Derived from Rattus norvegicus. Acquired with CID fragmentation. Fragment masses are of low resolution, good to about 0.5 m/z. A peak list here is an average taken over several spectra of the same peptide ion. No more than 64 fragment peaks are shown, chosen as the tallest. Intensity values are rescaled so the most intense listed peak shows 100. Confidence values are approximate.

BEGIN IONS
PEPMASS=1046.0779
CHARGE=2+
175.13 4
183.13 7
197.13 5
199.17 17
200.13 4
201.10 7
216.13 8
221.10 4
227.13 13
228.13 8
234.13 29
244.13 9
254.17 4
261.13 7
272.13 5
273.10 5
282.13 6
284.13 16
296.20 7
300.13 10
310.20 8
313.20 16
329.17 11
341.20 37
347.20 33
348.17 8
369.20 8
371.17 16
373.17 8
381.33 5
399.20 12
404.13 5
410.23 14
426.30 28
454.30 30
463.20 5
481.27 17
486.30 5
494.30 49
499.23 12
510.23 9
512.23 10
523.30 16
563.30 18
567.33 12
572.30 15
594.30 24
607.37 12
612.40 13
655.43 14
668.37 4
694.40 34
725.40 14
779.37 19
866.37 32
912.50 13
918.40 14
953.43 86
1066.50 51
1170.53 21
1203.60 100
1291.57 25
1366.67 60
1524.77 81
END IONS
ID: ILGGLLSAYHLSGDSLFLSK (prob. 99%)
Calculated mass: 2090.1412 Da; Bond coverage: 15 of 19; Protein match: Endoplasmic reticulum mannosyl-oligosaccharide 1,2-alpha-mannosidase (Man1b1, B2GUY0); Position in protein: 293-312; Species: Rattus norvegicus; Residues the ladder does not order: S7-A8, G13-D14, S19-K20
Peak labels: y2 = 234.13, y3 = 347.20, y4 = 494.30, y5 = 607.37, y6 = 694.40, y8 = 866.37, y9 = 953.43, y10 = 1066.50, y11 = 1203.60, y12 = 1366.67, y14 = 1524.77, b2 = 227.13, b3 = 284.13, b4 = 341.20, b5 = 454.30, b6 = 567.33, b8 = 725.40, y2-H2O = 216.13, y3-H2O = 329.17, a2 = 199.17, a4 = 313.20, a5 = 426.30